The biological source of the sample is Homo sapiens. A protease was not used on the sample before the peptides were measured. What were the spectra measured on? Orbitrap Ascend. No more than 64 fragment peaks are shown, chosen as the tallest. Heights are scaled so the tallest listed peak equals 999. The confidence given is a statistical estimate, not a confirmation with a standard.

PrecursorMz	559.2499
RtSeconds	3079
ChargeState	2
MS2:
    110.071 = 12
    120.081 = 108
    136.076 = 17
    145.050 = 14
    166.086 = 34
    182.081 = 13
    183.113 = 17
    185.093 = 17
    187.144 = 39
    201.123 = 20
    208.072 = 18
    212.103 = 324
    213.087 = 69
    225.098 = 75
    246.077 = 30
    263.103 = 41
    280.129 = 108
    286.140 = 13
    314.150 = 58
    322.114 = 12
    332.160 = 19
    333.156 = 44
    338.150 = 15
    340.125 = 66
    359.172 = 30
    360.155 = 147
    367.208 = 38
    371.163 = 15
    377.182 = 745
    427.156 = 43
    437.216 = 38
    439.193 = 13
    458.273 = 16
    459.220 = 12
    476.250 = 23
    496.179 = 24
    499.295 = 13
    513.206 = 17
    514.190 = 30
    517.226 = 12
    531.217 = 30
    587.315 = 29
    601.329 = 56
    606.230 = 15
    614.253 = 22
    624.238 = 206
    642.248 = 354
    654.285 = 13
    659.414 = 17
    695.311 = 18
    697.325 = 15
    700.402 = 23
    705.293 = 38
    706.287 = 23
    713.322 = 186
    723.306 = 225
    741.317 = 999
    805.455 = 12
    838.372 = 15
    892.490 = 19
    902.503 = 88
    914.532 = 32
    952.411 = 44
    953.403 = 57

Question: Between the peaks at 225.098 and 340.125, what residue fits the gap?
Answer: Gap 115.027: aspartate (D), residue mass 115.027.

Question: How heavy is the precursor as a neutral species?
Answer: The neutral mass is 1116.485 Da, from (m/z − 1.00728) × 2.

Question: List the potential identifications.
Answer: SHDSSQVPNF
How sure: 99%
Alternative assignments: n/a

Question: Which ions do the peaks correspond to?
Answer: {"166.086": "y1", "280.129": "y2", "377.182": "y3", "476.250": "y4", "225.098": "b2", "340.125": "b3", "427.156": "b4", "514.190": "b5", "642.248": "b6", "741.317": "b7", "371.163": "b7^2", "838.372": "b8", "952.411": "b9", "263.103": "y2-NH3", "359.172": "y3-H2O", "360.155": "y3-NH3", "459.220": "y4-NH3", "322.114": "b3-H2O", "496.179": "b5-H2O", "624.238": "b6-H2O", "723.306": "b7-H2O", "614.253": "a6", "713.322": "a7", "212.103": "internal PN", "110.071": "imm. H", "120.081": "imm. F"}

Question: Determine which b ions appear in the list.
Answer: b2, b3, b4, b5, b6, b7, b8 and b9.